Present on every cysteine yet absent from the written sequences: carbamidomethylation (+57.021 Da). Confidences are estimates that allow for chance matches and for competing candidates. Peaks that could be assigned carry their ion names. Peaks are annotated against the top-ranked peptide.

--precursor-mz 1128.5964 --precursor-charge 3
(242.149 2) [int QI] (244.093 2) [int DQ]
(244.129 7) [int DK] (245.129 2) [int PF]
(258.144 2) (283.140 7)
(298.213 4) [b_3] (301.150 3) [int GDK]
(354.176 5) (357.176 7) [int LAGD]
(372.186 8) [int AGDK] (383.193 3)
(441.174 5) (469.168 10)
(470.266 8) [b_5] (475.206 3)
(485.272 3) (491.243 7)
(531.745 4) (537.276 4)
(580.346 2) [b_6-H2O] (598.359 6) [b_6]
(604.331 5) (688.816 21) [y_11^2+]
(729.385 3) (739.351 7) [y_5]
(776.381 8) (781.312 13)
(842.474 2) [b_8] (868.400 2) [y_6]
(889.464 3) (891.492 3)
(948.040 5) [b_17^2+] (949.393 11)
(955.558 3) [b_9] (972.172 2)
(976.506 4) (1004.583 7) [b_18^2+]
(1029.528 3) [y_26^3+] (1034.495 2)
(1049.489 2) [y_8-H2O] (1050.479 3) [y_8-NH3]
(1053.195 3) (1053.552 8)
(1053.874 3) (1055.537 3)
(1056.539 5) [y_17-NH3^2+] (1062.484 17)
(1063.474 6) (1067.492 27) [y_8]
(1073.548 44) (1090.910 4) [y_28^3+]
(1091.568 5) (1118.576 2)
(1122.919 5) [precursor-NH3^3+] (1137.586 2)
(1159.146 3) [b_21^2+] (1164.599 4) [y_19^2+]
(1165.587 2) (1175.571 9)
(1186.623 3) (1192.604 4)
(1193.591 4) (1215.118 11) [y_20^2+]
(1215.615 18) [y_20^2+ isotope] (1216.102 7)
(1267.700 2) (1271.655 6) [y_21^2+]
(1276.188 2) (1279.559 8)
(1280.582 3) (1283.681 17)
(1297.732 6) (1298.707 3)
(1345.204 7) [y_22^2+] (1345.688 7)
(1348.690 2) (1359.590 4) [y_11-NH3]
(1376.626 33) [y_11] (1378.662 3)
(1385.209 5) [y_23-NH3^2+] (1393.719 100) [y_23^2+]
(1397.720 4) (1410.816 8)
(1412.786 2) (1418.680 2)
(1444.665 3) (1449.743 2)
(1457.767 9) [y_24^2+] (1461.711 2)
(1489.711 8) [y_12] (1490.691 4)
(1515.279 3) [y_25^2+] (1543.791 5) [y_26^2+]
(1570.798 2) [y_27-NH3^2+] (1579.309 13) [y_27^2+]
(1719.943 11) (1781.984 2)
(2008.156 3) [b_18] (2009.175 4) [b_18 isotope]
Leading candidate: ILAGDKPFITAQILRQELPPDQAEYCIQR
Match confidence: very strong
Chemical formula: C151H243N41O45S
Theoretical neutral mass: 3382.7707 Da
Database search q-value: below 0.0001
Source protein: F-actin cross-linking protein (DPMN_090261, A0A9D4KXE1)
Measured neutral mass: 3382.767 Da
Residues whose order the peaks leave open: A11-E17, P19-D21, Q22-A23, Y25-R29

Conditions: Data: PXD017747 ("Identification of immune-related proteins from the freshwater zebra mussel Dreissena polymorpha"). Species of origin: Dreissena polymorpha. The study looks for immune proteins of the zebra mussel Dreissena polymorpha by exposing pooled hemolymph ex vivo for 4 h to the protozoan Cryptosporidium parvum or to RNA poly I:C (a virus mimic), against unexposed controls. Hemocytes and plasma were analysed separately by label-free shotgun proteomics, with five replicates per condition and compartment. Digestion of the proteins employed trypsin. The measurements were made on Q Exactive HF.